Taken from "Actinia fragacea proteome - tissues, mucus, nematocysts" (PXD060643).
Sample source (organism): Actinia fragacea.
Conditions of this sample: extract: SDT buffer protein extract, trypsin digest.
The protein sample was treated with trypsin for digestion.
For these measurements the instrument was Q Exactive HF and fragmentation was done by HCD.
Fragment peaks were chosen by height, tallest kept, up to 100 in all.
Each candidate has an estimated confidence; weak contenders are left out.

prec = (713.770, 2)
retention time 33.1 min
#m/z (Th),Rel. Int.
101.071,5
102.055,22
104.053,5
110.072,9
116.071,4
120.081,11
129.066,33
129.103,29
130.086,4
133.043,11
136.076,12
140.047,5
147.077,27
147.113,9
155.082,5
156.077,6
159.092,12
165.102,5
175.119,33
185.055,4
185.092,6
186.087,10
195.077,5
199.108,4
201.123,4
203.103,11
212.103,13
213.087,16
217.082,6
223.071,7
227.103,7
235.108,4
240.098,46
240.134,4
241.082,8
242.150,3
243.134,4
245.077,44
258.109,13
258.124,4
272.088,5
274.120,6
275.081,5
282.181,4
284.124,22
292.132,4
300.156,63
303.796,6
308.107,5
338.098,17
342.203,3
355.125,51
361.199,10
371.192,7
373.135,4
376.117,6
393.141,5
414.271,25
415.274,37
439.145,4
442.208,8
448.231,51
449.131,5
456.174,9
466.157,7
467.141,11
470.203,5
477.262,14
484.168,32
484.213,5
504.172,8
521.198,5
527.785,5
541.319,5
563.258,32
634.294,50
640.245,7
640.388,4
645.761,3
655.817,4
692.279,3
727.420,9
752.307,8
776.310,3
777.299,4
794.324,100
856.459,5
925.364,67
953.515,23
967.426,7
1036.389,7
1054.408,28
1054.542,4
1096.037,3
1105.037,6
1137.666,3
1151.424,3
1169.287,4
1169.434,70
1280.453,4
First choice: EQDEMC[Carbamidomethyl]ADSWR
Match confidence: 0.90
Theoretical neutral mass: 1425.5289 Da; Explained intensity: 53%; Backbone bonds with an ion: 9 of 10; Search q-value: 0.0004
Interpreted peaks: imm Q = 101.07, a_1 = 102.06, imm M = 104.05, imm C(cam) = 133.04, imm W = 159.09, y_1 = 175.12, int. DE-CO = 217.08, b_2-H2O = 240.10, b_2-NH3 = 241.08, int. DE = 245.08, b_2 = 258.11, int. SW = 274.12, b_3-H2O = 355.13, y_2 = 361.20, b_3 = 373.14, int. DEM = 376.12, y_3 = 448.23, b_4-H2O = 484.17, y_4 = 563.26, y_5 = 634.29, y_10-H2O^2 = 640.25, y_6-H2O = 776.31, y_6-NH3 = 777.30, y_6 = 794.32, y_7 = 925.36, y_8-H2O = 1036.39, y_8 = 1054.41, y_9-H2O = 1151.42, y_9 = 1169.43